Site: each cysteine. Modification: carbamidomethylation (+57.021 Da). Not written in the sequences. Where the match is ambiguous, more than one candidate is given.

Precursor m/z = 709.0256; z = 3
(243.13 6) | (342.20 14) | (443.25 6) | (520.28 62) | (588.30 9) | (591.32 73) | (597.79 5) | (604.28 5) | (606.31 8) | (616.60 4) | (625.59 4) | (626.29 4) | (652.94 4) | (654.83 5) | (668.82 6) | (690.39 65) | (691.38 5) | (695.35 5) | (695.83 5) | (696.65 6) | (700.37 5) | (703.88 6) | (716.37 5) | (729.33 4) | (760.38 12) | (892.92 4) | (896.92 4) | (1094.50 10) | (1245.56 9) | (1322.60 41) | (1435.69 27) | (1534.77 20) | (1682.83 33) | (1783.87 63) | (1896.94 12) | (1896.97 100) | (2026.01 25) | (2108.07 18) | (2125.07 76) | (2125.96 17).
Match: VELTYDEKTNEIVAPTFR, 99%
Chemical formula: C95H149N23O32
Calculated mass: 2124.0739 Da
Precursor mass error: -8.9 ppm
Bond coverage: 9 of 17
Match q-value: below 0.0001
Observed mass: 2124.055 Da
Ion assignments:
- y4, 520.28
- y5, 591.32
- y6, 690.39
- y13++, 760.38
- y14, 1682.83
- y15, 1783.87
- y16, 1896.97
- y17, 2026.01
- b3, 342.20
- b4, 443.25
- b5, 606.31
- b11, 1322.60
- b12, 1435.69
- b13, 1534.77
- b5-H2O, 588.30
- prec, 2125.07

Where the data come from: Cleaved with trypsin.